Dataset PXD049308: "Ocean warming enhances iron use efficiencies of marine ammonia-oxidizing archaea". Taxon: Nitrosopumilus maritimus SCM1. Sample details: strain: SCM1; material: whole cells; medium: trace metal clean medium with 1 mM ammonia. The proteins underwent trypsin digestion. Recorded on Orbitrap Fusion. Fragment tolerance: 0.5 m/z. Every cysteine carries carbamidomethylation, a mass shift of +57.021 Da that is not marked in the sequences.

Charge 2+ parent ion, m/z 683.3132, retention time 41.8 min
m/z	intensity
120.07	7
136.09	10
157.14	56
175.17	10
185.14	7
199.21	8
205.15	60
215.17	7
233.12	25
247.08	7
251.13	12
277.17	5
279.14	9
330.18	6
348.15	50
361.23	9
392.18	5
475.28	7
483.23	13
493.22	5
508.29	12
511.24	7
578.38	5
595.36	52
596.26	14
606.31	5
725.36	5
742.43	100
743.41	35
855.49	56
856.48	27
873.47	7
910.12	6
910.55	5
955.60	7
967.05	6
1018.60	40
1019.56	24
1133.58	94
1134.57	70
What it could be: {"TMDYLFSFGER": 0.99}
Modified residues: none
Chemical formula: C62H88N14O19S
Monoisotopic mass: 1364.6071 Da
Precursor error: +3.5 ppm
Matched intensity: 90%
Bond coverage: 8 of 10
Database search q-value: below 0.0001
Protein match: Aspartokinase (Nmar_1754, A9A2X3)
Protein positions: 119-129
Precursor neutral mass: 1364.612 Da
Order taken from the database: T1-M2, G9-E10
Peak annotations: y1 +R = 175.17 | y3 +GE = 361.23 | y4 +F = 508.29 | y5 +S = 595.36 | y6 +F = 742.43 | y7 +L = 855.49 | y8 +Y = 1018.60 | y9 +D = 1133.58 | b2 +TM = 233.12 | b3 +D = 348.15 | b4 +Y = 511.24 | y1-H2O = 157.14 | y5-NH3 = 578.38 | y6-NH3 = 725.36 | b2-H2O = 215.17 | b3-H2O = 330.18 | b4-H2O = 493.22 | b5-H2O = 606.31 | a2 = 205.15 | a4 = 483.23 | immonium F = 120.07 | immonium Y = 136.09 | y5 iso1 = 596.26 | y6 iso1 = 743.41 | y7 iso1 = 856.48 | y8 iso1 = 1019.56 | y9 iso1 = 1134.57